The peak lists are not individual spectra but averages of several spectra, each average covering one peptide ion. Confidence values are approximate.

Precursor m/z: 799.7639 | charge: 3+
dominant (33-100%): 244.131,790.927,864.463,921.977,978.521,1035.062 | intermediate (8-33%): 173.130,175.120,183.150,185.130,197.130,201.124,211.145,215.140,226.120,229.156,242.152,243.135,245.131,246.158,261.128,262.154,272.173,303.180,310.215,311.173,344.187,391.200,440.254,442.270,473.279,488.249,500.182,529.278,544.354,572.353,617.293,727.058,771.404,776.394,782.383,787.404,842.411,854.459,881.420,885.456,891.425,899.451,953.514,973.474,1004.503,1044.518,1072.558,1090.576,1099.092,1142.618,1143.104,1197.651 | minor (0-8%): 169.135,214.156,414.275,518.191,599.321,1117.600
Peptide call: ISQILDFPLRLN[+0.9840]TNLEPEQR [55%]; else ISQILDFPLRLNTDLEPEQR [35%]; else ISQILDFPLRLNTN[+0.9840]LEPEQR [10%]
Fragment matches (first sequence):
y1: 175.120
y2: 303.180
y4: 529.278
y6: 771.404
y7: 885.456
y13^2: 790.927
y14^2: 864.463
y15^2: 921.977
y16^2: 978.521
y17^2: 1035.062
y18^2: 1099.092
y19^2: 1142.618
b2: 201.124
b4: 442.270
y18-NH3^2: 1090.576
b3-H2O: 311.173
a2: 173.130
a4: 414.275
internal PL-CO: 183.150
internal PL: 211.145
internal QI-CO: 214.156
internal LE-CO: 215.140
internal QI: 242.152
internal LE: 243.135
internal FP: 245.131
y19^2 iso1: 1143.104

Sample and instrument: Sample organism: Escherichia coli. Precursor fragmentation: HCD.